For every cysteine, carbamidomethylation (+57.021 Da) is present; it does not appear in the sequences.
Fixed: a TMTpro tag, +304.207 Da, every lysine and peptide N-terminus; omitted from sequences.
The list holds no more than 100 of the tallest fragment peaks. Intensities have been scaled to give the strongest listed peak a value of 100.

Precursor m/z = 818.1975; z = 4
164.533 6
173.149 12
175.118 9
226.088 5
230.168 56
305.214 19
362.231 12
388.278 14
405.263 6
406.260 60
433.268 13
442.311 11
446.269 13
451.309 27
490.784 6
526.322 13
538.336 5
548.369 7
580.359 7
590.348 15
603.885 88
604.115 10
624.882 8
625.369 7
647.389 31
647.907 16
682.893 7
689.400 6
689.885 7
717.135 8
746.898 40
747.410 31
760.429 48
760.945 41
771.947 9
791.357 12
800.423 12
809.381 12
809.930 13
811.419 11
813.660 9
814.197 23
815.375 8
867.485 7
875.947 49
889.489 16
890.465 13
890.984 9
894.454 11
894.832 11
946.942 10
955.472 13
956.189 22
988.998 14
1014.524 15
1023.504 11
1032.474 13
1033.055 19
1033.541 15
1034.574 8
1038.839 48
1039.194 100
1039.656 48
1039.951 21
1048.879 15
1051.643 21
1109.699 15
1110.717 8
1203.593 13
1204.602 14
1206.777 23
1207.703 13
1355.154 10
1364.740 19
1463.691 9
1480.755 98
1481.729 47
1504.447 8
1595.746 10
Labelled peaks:
451.309: y1 +K
442.311: y2++ +K
1109.699: y4 +PE
1206.777: y5 +P
603.885: y5++
647.389: y6++ +S
889.489: y10++
406.260: b1 +T
590.348: b3 +PS
624.882: b6++ +PKE
689.400: b7++ +E
746.898: b8++ +D
811.419: b9++ +E
875.947: b10++ +E
988.998: b12++ +PE
1023.504: b13-H2O++
305.214: cleaved tag
Peptide: TPSPKEEDEEPESPPEKK - 0.99
Precursor error: -6.5 ppm
Matched intensity: 28%
Bond coverage: 12 of 17
Organism: Homo sapiens
Precursor neutral mass: 3268.761 Da
Stretches of unproven order: P2-S3, P4-E6, P11-E12, P15-E16

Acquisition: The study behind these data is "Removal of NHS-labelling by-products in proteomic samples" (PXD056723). The study's record names Homo sapiens and Bos taurus. Experimental condition: strain: Expi293; material: cell line tryptic peptides; treatment: Tris quench. Protease used: trypsin. The fragmentation method was HCD, and the measurements were made on Orbitrap Ascend.